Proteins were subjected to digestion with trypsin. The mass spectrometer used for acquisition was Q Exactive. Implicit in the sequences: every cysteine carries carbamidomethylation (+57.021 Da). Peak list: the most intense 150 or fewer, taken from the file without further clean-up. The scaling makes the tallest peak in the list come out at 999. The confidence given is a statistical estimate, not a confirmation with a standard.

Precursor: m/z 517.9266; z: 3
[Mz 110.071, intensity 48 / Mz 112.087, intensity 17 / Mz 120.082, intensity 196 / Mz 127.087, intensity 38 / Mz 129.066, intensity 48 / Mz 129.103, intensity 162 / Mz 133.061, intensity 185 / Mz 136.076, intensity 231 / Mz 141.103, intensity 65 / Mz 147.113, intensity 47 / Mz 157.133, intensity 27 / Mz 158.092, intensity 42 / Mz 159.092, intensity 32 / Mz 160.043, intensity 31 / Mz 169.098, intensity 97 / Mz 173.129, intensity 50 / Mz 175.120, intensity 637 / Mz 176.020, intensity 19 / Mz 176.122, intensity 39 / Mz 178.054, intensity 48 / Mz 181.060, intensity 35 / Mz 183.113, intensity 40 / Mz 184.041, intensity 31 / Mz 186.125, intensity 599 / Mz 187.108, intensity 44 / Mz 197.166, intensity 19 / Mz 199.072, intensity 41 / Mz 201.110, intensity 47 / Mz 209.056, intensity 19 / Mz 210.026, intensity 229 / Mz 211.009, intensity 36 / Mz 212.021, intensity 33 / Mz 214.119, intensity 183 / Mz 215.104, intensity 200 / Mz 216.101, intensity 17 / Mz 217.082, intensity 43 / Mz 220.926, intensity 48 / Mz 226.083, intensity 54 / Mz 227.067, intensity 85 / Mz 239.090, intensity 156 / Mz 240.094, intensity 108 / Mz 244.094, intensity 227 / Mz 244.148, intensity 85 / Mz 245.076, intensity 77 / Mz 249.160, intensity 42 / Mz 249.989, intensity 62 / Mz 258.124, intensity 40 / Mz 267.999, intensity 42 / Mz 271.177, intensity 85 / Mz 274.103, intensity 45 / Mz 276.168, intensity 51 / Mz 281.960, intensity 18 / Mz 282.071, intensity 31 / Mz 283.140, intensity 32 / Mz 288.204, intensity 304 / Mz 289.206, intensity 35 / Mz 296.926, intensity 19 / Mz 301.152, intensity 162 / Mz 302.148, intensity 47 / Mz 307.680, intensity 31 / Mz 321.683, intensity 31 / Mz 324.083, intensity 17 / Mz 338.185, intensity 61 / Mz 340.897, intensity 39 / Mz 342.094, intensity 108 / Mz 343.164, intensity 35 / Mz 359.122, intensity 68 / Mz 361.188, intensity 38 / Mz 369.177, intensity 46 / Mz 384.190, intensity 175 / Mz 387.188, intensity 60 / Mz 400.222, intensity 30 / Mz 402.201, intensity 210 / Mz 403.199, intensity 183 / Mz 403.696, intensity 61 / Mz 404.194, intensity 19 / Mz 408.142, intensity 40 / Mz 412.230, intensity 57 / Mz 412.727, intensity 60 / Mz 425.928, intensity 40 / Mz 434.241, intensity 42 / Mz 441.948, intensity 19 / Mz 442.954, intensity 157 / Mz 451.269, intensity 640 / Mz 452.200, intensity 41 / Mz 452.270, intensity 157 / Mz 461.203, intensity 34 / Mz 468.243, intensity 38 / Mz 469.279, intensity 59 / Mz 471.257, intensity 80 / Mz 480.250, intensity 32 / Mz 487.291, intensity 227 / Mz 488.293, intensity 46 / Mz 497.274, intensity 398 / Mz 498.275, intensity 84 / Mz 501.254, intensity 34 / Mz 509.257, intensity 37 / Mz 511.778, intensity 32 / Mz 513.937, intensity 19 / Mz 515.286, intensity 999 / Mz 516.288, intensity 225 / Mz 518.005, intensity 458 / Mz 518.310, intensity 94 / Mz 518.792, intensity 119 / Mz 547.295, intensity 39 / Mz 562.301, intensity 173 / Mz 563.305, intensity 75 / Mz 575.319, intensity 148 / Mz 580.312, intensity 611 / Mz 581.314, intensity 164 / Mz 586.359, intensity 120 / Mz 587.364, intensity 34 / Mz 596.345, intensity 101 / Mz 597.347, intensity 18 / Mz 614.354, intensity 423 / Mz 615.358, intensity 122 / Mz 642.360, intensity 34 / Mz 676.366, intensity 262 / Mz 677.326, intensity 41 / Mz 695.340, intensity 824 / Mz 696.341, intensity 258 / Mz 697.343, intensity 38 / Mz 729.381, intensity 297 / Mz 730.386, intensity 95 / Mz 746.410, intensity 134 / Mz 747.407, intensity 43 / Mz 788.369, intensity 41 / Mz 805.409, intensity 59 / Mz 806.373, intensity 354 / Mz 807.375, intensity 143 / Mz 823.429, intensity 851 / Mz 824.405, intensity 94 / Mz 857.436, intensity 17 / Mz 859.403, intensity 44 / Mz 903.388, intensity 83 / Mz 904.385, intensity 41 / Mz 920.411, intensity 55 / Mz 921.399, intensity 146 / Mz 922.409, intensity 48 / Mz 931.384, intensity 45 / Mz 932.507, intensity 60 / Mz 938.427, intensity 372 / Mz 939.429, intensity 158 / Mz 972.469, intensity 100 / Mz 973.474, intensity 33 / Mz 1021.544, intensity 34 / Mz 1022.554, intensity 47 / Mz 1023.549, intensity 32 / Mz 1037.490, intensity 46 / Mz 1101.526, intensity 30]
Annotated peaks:
112.087 → Imm-R-NH3
136.076 → Imm-Y
158.092 → y1-NH3
169.098 → b2-NH3
175.120 → y1
176.122 → y1 isotope
186.125 → b2
187.108 → int(VD-CO)
199.072 → int(DT-H2O)
215.104 → int(VD)
216.101 → int(DQ-CO)
217.082 → int(DT)
227.067 → int(DE-H2O)
244.094 → int(DQ)
245.076 → int(DE)
271.177 → y2-NH3
274.103 → int(GDT)
283.140 → b3-H2O
288.204 → y2
289.206 → y2 isotope
301.152 → b3
307.680 → b6(2+)
343.164 → int(VDQ)
359.122 → int(DQD)
384.190 → b4-H2O
387.188 → int(GDTI)
402.201 → b4
403.199 → y6-H2O(2+)
403.696 → y6-H2O(2+) isotope
404.194 → y6-H2O(2+) 2nd isotope
408.142 → int(DEY)
434.241 → y3-NH3
451.269 → y3
452.270 → y3 isotope
461.203 → y7-NH3(2+)
487.291 → a5
488.293 → a5 isotope
497.274 → b5-H2O
498.275 → b5-H2O isotope
515.286 → b5
516.288 → b5 isotope
562.301 → y4-H2O
563.305 → y4-H2O isotope
580.312 → y4
581.314 → y4 isotope
586.359 → a6
587.364 → a6 isotope
596.345 → b6-H2O
597.347 → b6-H2O isotope
614.354 → b6
615.358 → b6 isotope
677.326 → y5-H2O
695.340 → y5
696.341 → y5 isotope
697.343 → y5 2nd isotope
729.381 → b7
730.386 → b7 isotope
806.373 → y6-NH3
807.375 → y6-NH3 isotope
857.436 → b8
920.411 → y7-H2O
921.399 → y7-NH3
922.409 → y7-NH3 isotope
938.427 → y7
939.429 → y7 isotope
972.469 → b9
973.474 → b9 isotope
1037.490 → y8
Top hit: KGDTIVDQDEYIR
Confidence: high, 99%
Formula: C66H106N18O25; Monoisotopic mass: 1550.7577 Da; Matched intensity: 65%; Cleavages seen: 11 of 12; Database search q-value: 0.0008; Stretches of unproven order: K1-G2